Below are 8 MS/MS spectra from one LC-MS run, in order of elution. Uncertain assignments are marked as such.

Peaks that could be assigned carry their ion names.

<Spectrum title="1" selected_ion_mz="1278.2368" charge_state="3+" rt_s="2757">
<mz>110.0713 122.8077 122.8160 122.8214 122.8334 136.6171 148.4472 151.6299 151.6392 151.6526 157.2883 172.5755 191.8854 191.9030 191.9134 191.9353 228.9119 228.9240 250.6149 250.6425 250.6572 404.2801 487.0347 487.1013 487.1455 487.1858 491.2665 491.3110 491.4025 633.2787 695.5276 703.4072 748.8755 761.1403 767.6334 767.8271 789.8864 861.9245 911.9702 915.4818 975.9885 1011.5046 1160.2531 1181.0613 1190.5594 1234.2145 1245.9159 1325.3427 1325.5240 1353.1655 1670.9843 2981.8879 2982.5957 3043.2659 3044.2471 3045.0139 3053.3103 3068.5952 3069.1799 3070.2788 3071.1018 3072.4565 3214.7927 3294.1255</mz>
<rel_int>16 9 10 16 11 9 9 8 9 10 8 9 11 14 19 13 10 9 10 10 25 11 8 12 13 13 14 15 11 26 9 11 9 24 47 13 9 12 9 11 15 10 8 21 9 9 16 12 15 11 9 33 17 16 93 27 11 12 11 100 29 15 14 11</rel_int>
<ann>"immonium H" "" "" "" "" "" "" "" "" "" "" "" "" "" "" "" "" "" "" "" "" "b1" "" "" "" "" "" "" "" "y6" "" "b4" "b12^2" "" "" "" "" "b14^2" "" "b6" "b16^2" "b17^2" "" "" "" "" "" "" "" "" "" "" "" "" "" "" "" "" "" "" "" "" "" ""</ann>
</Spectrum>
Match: (+304.21)-VGQNPDTASQGHPEVQ(+0.98)APS(+79.97)QTGSPEAENGC(+57.02)GSPR with an M+1 precursor (speculative, 20%); else (+304.21)-VGQNPDTASQGHPEVQAPS(+79.97)QTGSPEAEN(+0.98)GC(+57.02)GSPR with an M+1 precursor (speculative, 20%); else (+304.21)-VGQNPDTASQGHPEVQAPSQTGS(+79.97)PEAENGC(+57.02)GSPR with an M+2 precursor (speculative, 10%); else other (tentative, 50%)

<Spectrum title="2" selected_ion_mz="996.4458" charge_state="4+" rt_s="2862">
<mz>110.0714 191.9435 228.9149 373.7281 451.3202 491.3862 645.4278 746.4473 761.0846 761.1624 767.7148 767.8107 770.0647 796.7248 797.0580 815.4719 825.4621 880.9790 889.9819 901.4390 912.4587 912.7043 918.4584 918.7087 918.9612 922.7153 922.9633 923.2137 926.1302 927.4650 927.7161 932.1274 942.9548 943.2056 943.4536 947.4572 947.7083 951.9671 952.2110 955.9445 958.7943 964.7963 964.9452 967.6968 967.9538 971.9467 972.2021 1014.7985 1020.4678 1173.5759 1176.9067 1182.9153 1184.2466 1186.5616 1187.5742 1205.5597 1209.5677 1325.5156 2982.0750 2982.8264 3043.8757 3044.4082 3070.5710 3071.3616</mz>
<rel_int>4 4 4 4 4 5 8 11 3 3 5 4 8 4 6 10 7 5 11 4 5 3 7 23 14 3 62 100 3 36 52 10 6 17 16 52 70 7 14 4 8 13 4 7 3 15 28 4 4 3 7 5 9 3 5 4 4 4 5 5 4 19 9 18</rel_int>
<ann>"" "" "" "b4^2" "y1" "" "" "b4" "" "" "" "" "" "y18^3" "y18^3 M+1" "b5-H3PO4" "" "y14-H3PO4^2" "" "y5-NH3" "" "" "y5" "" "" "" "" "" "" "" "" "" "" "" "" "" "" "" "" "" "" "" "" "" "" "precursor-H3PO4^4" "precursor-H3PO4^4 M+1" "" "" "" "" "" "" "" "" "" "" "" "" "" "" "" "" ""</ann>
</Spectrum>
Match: (+304.21)-GLRDS(+79.97)PSS(+79.97)SEDREEDEPSSRPVTSQTAS(+79.97)K(+304.21) (speculative, 10%); else (+304.21)-GLRDS(+79.97)PS(+79.97)SSEDREEDEPSSRPVTSQTAS(+79.97)K(+304.21) (speculative, 10%); else (+304.21)-GLRDS(+79.97)PSSS(+79.97)EDREEDEPSSRPVTSQTAS(+79.97)K(+304.21) (speculative, 10%); else other (fair, 70%)
The peaks do not settle the modification site.

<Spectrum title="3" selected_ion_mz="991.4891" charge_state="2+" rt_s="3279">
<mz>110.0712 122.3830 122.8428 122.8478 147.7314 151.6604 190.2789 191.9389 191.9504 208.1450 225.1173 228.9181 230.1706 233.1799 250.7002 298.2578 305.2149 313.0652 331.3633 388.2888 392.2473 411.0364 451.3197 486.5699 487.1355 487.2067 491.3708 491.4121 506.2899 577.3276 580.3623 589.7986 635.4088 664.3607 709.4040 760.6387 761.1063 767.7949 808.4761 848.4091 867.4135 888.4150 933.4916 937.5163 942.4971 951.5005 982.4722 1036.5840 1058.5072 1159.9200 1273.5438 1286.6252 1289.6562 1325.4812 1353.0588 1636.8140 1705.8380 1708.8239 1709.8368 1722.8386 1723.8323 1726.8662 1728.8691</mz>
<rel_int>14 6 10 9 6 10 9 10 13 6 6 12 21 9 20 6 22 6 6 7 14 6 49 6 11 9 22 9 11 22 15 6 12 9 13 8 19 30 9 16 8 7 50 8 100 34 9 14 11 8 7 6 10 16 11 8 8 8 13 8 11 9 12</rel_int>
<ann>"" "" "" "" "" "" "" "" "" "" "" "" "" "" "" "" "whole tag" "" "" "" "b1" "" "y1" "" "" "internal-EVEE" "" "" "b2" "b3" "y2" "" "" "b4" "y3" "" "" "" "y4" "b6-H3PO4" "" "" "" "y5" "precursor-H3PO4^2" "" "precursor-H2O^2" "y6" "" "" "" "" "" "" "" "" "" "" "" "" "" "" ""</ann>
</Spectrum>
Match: (+304.21)-SNASS(+79.97)DVEVEEK(+304.21) (good, 95%)
Modified residues: a TMTpro tag on the N-terminus, phosphorylation on S5 and a TMTpro tag on K12
Chemical formula: C67[13C]14H135N16[15N]4O34P

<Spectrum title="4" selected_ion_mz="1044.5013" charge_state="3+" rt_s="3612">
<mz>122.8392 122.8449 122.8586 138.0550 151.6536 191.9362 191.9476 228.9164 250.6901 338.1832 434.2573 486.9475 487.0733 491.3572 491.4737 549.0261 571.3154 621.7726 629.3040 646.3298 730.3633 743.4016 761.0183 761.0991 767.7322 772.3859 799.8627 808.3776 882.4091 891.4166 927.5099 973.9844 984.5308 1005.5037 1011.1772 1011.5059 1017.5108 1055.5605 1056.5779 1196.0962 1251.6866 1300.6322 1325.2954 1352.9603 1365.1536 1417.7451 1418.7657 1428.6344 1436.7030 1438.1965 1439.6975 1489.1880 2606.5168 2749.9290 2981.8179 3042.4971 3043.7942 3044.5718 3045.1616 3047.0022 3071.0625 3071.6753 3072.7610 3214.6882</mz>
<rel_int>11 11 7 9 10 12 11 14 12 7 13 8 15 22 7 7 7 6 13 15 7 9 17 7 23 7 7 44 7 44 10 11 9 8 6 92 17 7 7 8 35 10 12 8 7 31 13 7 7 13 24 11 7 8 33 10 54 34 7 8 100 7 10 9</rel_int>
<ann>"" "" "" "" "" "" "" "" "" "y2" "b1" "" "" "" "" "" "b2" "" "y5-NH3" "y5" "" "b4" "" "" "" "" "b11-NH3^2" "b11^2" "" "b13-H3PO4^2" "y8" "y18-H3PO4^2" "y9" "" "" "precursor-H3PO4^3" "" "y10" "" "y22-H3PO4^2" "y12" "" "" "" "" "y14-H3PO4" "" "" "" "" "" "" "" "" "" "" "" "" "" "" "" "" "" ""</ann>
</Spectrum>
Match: (+304.21)-EHATVEDEERDPS(+79.97)PVAGPALPPNYR with an M+1 precursor (firm, 99%)
Modified residues: a TMTpro tag on the N-terminus and phosphorylation on S13
Chemical formula: C126[13C]7H206N35[15N]2O48P

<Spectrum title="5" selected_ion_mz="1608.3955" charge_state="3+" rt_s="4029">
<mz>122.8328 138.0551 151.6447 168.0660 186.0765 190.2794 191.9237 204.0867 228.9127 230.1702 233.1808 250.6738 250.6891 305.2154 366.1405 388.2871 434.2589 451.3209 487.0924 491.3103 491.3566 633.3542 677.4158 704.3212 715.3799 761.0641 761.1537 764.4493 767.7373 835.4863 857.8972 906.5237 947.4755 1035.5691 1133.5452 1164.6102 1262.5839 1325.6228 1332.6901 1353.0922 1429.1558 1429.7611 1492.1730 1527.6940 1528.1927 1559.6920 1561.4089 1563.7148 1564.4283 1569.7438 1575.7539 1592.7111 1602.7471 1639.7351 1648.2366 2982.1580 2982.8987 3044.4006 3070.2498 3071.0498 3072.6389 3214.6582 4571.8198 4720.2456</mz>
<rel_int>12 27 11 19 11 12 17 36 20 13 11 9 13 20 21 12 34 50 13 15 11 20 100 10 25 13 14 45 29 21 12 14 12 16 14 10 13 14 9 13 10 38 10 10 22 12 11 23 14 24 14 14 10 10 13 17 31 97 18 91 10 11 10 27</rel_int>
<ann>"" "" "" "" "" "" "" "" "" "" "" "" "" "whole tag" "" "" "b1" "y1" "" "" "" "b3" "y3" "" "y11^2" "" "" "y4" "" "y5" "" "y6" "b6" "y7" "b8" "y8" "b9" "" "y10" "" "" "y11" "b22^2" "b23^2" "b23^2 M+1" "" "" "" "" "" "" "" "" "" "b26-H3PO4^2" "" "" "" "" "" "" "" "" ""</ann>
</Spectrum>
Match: (+304.21)-EAQGQEGEEAEEGEEK(+304.21)EEEEGAAATS(+79.97)PPAEEAASPEK(+304.21) with an M+1 precursor (good, 85%); else other (speculative, 15%)
Modified residues: a TMTpro tag on the N-terminus, a TMTpro tag on K16, phosphorylation on S26 and a TMTpro tag on K37
Chemical formula: C178[13C]21H313N44[15N]6O85P

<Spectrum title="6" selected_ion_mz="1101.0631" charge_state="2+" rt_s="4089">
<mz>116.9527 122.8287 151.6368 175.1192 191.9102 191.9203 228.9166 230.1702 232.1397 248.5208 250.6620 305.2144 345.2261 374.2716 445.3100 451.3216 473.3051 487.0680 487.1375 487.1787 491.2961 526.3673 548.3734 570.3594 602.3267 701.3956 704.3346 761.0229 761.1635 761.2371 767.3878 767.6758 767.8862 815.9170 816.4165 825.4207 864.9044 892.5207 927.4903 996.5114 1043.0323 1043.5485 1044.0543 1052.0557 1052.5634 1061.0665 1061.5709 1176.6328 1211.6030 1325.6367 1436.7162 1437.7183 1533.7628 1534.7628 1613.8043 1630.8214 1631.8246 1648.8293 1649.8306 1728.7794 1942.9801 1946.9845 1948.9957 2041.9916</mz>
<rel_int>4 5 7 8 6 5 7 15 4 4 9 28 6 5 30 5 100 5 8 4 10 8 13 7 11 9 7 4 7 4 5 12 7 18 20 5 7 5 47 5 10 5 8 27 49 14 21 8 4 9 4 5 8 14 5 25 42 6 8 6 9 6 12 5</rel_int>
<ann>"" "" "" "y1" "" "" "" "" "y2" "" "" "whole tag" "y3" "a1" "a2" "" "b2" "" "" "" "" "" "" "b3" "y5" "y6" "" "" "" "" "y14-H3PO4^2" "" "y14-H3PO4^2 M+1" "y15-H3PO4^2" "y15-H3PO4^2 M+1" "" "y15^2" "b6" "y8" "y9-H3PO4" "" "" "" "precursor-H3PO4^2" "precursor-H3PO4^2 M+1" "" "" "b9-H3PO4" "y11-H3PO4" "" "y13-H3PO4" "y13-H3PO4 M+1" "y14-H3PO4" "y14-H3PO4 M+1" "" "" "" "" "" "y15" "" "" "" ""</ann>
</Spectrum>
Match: (+304.21)-PAPPPQSQS(+79.97)PEVEQLGR (good, 95%)
Modified residues: a TMTpro tag on the N-terminus and phosphorylation on S9
Chemical formula: C86[13C]7H151N24[15N]2O33P

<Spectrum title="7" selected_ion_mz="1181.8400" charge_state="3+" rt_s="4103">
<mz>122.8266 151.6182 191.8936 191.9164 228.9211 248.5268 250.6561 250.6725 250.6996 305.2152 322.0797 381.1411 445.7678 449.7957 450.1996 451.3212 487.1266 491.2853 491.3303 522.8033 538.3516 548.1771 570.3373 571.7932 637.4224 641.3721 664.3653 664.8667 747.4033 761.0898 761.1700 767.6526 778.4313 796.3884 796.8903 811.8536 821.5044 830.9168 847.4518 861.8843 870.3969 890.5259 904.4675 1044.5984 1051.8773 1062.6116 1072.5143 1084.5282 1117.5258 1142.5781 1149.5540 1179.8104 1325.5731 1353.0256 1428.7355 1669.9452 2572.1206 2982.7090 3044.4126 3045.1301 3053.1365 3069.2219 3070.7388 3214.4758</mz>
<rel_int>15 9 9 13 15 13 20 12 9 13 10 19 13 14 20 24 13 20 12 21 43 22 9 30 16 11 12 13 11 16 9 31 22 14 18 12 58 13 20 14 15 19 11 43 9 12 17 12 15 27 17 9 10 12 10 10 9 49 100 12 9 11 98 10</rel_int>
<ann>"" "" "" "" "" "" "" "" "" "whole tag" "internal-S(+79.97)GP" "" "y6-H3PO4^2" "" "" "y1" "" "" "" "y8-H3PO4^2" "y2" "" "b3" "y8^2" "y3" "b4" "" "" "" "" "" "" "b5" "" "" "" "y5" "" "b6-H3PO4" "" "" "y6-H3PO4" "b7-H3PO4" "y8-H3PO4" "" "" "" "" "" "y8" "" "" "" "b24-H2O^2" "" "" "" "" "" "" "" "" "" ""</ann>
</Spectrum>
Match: (+304.21)-GAHAHS(+79.97)GPTS(+79.97)AGSSSVPS(+79.97)PGQPGS(+79.97)PSVSK(+304.21) (speculative, 20%); else (+304.21)-GAHAHS(+79.97)GPT(+79.97)SAGSSSVPS(+79.97)PGQPGS(+79.97)PSVSK(+304.21) (speculative, 10%); else (+304.21)-GAHAHS(+79.97)GPTS(+79.97)AGS(+79.97)SSVPSPGQPGS(+79.97)PSVSK(+304.21) (speculative, 10%); else (+304.21)-GAHAHS(+79.97)GPTS(+79.97)AGSSS(+79.97)VPSPGQPGS(+79.97)PSVSK(+304.21) (speculative, 10%); else other (tentative, 50%)
The peaks do not settle the modification site.

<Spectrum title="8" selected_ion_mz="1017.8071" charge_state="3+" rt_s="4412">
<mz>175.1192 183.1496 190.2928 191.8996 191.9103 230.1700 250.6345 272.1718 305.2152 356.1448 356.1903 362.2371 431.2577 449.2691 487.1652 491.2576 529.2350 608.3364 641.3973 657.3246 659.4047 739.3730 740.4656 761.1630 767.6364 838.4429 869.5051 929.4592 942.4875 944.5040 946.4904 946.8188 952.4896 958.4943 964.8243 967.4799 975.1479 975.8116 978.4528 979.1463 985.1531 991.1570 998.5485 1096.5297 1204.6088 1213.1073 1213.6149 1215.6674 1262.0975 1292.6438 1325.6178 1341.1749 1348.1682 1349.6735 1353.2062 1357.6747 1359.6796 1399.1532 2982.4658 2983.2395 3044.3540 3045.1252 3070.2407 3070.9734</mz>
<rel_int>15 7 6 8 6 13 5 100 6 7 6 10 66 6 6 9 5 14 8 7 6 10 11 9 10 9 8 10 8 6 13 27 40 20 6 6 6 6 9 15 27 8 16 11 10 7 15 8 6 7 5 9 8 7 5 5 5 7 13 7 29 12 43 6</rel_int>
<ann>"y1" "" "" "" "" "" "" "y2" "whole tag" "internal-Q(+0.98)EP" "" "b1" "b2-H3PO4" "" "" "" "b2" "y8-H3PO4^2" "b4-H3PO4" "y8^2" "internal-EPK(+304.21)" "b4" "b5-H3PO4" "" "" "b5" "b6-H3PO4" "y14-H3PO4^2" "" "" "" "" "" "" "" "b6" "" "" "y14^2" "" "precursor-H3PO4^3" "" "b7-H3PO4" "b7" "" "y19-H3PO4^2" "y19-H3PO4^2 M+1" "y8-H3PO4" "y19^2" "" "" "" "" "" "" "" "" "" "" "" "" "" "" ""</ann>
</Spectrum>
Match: (+304.21)-GS(+79.97)PIVQ(+0.98)EPEEASEPK(+304.21)EES(+79.97)SPR (good, 90%)
Modified residues: a TMTpro tag on the N-terminus, phosphorylation on S2, deamidation on Q6, a TMTpro tag on K15 and phosphorylation on S18
Chemical formula: C111[13C]14H203N27[15N]4O52P2

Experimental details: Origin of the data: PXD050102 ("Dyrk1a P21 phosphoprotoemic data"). In terms of species, the sample is from Mus musculus. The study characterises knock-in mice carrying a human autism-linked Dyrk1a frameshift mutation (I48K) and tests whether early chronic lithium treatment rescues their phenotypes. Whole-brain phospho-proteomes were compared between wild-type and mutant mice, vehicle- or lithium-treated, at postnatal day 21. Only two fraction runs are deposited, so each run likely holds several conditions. The sample: material: whole brain; time: postnatal day 21; extract: phosphopeptide immunoaffinity enrichment. Peptides were generated by digestion with trypsin. Instrument = Orbitrap Fusion; fragmentation = HCD.